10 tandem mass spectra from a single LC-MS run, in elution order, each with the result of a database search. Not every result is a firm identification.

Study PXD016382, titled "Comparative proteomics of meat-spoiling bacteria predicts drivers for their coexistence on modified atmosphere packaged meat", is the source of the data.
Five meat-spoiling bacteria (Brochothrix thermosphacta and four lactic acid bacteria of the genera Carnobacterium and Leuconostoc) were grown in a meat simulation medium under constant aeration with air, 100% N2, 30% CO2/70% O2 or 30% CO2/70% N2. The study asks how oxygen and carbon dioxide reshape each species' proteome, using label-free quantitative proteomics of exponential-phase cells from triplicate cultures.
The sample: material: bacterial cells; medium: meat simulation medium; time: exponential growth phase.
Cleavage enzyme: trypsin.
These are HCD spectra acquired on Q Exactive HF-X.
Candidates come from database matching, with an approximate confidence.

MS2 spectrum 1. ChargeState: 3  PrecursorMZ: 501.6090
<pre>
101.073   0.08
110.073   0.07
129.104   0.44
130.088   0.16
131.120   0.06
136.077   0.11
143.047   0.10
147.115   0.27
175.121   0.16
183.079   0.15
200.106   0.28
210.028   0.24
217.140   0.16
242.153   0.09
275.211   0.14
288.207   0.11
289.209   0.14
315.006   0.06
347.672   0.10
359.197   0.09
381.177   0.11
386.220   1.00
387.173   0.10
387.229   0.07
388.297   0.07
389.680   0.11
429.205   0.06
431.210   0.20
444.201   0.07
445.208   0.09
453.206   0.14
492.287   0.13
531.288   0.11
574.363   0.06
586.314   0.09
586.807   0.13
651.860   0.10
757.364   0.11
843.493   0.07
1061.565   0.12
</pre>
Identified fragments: 101.07 (imm(Q)) | 175.12 (y1) | 183.08 (b2-NH3) | 200.11 (b2) | 531.29 (y9^2) | 586.31 (y10-H2O^2) | 586.81 (y10-NH3^2) | 651.86 (y11^2) | 843.49 (y7) | 1061.57 (y9)
Peptide call: AQLQSMNQNAIKR with an M+1 precursor (prob. 80%)

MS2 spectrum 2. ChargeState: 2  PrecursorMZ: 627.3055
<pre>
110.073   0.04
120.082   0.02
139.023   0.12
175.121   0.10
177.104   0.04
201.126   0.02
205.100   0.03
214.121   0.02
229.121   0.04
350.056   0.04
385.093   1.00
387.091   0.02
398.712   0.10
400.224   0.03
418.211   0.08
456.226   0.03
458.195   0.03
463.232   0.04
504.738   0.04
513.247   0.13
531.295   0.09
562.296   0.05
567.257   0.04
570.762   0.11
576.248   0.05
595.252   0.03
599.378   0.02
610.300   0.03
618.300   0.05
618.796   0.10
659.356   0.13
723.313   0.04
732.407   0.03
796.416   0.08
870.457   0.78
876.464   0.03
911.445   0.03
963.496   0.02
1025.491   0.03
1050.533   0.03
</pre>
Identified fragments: 110.07 (imm(H)) | 175.12 (y1) | 201.13 (a2) | 229.12 (b2) | 398.71 (y6^2) | 418.21 (y3) | 456.23 (y7^2) | 458.20 (b4) | 504.74 (y8-NH3^2) | 513.25 (y8^2) | 531.30 (y4) | 567.26 (a5) | 570.76 (y9^2) | 595.25 (b5) | 618.30 (parent-H2O^2) | 618.80 (parent-NH3^2) | 659.36 (y5) | 723.31 (b6) | 796.42 (y6) | 911.45 (y7) | 1025.49 (y8)
Peptide call: LDNDHQINER (prob. 99%)
Precursor error: +13.4 ppm | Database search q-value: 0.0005 | Termini: one end was not made by the enzyme

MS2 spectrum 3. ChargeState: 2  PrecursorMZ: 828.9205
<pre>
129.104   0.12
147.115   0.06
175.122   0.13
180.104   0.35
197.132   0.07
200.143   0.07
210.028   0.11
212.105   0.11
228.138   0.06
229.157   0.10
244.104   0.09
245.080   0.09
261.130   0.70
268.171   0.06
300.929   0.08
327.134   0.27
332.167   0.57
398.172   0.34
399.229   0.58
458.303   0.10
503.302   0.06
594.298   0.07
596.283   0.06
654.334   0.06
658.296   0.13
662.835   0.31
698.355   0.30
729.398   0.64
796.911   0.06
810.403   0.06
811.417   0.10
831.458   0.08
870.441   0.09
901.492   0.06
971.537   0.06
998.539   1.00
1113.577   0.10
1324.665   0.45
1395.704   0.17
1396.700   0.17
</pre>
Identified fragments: 175.12 (y1) | 197.13 (b2-CH4SO) | 212.11 (PN internal) | 261.13 (b2) | 268.17 (b3-CH4SO) | 327.13 (PND internal) | 332.17 (b3) | 398.17 (APND internal) | 503.30 (y4) | 594.30 (b6-CH4SO) | 658.30 (b6) | 662.84 (y12^2) | 698.36 (y13^2) | 729.40 (y6) | 901.49 (y8) | 998.54 (y9) | 1113.58 (y10) | 1324.67 (y12) | 1395.70 (y13) | 1396.70 (y13 iso1)
Peptide call: IM(+15.99)APNDPATPENTLR with an M+1 precursor (prob. 90%)
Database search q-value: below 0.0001

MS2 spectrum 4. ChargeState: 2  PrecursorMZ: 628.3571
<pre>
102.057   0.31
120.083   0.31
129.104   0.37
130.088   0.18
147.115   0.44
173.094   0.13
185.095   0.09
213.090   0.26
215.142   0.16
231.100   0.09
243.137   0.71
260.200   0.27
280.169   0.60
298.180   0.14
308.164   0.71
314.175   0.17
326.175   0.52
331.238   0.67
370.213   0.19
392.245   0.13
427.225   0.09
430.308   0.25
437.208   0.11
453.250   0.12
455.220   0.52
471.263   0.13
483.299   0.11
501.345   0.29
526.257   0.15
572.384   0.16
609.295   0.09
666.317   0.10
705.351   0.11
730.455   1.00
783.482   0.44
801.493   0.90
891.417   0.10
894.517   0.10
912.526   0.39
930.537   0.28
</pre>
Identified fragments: 102.06 (a1) | 129.10 (y1-H2O) | 130.09 (y1-NH3) | 147.12 (y1) | 173.09 (AT internal) | 213.09 (b2-H2O) | 215.14 (TL internal) | 231.10 (b2) | 260.20 (y2) | 326.18 (b3-H2O) | 331.24 (y3) | 392.25 (y9-H2O^2) | 427.23 (a4) | 430.31 (y4) | 437.21 (b4-H2O) | 455.22 (b4) | 501.35 (y5) | 526.26 (b5) | 572.38 (y6) | 609.30 (b6-H2O) | 666.32 (b7-H2O) | 730.46 (y8) | 783.48 (y9-H2O) | 801.49 (y9) | 894.52 (y10-H2O) | 912.53 (y10)
Peptide call: ETLE(-18.01)ATGAAVALK (prob. 75%); ET(-18.01)LEATGAAVALK (prob. 10%)

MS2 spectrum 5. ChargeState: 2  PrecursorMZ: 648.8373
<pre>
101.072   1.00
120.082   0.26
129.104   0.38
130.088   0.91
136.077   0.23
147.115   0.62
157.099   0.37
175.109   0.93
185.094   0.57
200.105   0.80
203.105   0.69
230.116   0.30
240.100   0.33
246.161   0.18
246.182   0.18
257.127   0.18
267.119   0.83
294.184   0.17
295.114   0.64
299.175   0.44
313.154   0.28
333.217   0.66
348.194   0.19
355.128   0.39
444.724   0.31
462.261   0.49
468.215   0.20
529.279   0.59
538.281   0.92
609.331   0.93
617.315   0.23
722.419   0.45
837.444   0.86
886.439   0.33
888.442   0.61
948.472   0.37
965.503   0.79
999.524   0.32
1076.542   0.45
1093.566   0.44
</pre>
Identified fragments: 101.07 (imm(Q)) | 120.08 (imm(F)) | 129.10 (y1-H2O) | 130.09 (y1-NH3) | 147.12 (y1) | 175.11 (a2) | 185.09 (b2-H2O) | 203.11 (b2) | 230.12 (TQ internal) | 246.18 (y2) | 257.13 (QQ internal) | 313.15 (b3-H2O) | 333.22 (y3) | 462.26 (y4) | 538.28 (y9-H2O^2) | 609.33 (y5) | 722.42 (y6) | 837.44 (y7) | 948.47 (y8-NH3) | 965.50 (y8) | 1076.54 (y9-NH3) | 1093.57 (y9)
Peptide call: TTQQDLFESVK with an M+1 precursor (prob. 99%)
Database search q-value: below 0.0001 | Taxon: Leuconostoc gelidum

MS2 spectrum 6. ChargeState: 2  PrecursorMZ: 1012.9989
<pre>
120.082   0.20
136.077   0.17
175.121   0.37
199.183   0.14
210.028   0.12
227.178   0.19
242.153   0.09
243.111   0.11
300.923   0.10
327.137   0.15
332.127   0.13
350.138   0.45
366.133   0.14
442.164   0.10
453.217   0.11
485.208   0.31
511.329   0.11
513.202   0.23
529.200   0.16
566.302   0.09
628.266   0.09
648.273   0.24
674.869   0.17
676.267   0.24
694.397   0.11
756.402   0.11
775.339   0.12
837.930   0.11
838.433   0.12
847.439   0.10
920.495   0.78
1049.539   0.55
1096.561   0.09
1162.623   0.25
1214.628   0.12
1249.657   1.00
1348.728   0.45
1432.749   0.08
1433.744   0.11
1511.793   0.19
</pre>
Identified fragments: 120.08 (imm(F)) | 136.08 (imm(Y)) | 175.12 (y1) | 327.14 (YY internal) | 332.13 (b3-H2O) | 350.14 (b3) | 366.13 (SDY internal) | 442.16 (DYY internal) | 453.22 (y3) | 485.21 (a4) | 513.20 (b4) | 529.20 (SDYY internal) | 566.30 (y4) | 648.27 (a5) | 674.87 (y11^2) | 676.27 (b5) | 694.40 (y5) | 756.40 (y12^2) | 775.34 (b6) | 837.93 (y13^2) | 838.43 (y13^2 iso1) | 920.50 (y7) | 1049.54 (y8) | 1162.62 (y9) | 1249.66 (y10) | 1348.73 (y11) | 1511.79 (y12)
Peptide call: FSDYYVSIEPEKLYDR with an M+1 precursor (prob. 99%)
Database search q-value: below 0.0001

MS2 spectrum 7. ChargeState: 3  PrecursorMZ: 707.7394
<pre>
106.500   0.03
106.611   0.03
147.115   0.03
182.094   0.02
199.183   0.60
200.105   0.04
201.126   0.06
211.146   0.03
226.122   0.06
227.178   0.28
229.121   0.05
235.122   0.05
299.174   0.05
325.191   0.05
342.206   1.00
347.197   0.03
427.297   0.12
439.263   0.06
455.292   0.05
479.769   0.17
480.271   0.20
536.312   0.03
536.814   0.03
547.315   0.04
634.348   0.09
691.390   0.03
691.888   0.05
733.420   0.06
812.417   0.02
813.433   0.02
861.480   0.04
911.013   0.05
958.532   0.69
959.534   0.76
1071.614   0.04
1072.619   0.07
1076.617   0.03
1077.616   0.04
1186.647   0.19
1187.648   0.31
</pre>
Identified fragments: 147.12 (y1) | 182.09 (b2-H2O) | 200.11 (b2) | 299.17 (b3) | 634.35 (y12-NH3^2) | 691.39 (y13^2) | 691.89 (y13^2 iso1) | 1076.62 (y10) | 1077.62 (y10 iso1)
Peptide call: QAVPLLDPHAPLVGTGIEYK with an M+3 precursor (prob. 45%)

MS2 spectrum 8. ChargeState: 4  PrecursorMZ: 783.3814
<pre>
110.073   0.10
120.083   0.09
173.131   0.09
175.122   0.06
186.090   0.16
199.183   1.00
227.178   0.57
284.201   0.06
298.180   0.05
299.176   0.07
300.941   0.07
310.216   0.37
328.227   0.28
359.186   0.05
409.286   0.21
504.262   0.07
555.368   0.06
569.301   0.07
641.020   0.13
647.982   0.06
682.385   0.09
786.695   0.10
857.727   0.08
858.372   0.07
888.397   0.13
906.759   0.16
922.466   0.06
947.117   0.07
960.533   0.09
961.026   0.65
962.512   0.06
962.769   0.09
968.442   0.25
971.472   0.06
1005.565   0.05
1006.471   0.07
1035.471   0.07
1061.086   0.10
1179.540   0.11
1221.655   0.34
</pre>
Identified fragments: 110.07 (imm(H)) | 120.08 (imm(F)) | 175.12 (y1) | 186.09 (GQ internal) | 199.18 (a2) | 227.18 (b2) | 284.20 (b3) | 299.18 (LGQ internal) | 647.98 (y16^3) | 786.70 (y20^3) | 857.73 (y22^3) | 888.40 (y8) | 906.76 (y23^3) | 968.44 (y25^3) | 971.47 (y16^2) | 1035.47 (y9) | 1179.54 (y20^2)
Peptide call: ILGQFNVADDDIREEIEHFTGYGM(+15.99)TSR with an M+1 precursor (prob. 85%)
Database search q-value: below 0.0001 | Taxon: Leuconostoc gelidum

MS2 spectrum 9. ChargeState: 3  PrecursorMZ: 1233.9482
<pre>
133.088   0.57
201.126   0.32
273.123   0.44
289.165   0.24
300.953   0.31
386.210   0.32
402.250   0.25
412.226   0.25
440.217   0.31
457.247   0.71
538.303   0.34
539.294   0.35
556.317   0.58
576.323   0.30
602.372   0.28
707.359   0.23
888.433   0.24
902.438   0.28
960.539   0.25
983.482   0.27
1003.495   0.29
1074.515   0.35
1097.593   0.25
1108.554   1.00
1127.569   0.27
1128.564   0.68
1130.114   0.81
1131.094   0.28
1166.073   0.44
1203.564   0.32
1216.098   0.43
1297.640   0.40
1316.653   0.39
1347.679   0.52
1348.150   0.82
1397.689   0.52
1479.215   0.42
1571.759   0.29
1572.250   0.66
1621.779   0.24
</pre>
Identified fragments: 273.12 (b3) | 289.17 (y2) | 386.21 (b4) | 402.25 (y3) | 440.22 (b5-NH3) | 457.25 (b5) | 538.30 (b6-H2O) | 539.29 (b6-NH3) | 556.32 (b6) | 602.37 (y5) | 888.43 (b9-NH3) | 960.54 (y8) | 1097.59 (y9) | 1108.55 (y19^2) | 1166.07 (y20^2) | 1571.76 (y27^2) | 1572.25 (y27^2 iso1)
Peptide call: GTNLAVGEYVTYVDPDDIVVDDSYHNMLSIINR with an M+2 precursor (prob. 90%)
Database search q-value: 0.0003

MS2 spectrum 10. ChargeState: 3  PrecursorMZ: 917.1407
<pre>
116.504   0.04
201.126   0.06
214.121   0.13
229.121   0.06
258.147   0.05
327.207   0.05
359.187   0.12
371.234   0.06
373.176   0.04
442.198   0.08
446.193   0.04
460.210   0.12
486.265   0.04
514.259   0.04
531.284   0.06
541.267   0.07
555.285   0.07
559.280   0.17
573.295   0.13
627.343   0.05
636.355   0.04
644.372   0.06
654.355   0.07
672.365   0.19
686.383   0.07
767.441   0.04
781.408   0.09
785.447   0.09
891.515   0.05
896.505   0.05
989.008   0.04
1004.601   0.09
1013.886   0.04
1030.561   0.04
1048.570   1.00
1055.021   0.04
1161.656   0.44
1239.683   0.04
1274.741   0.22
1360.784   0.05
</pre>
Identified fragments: 214.12 (b2) | 327.21 (b3) | 896.51 (y8) | 989.01 (y18^2) | 1239.68 (y11)
Peptide call: VNIAELMGADSMLYTEIGTHELIAR with an M+2 precursor (prob. 60%)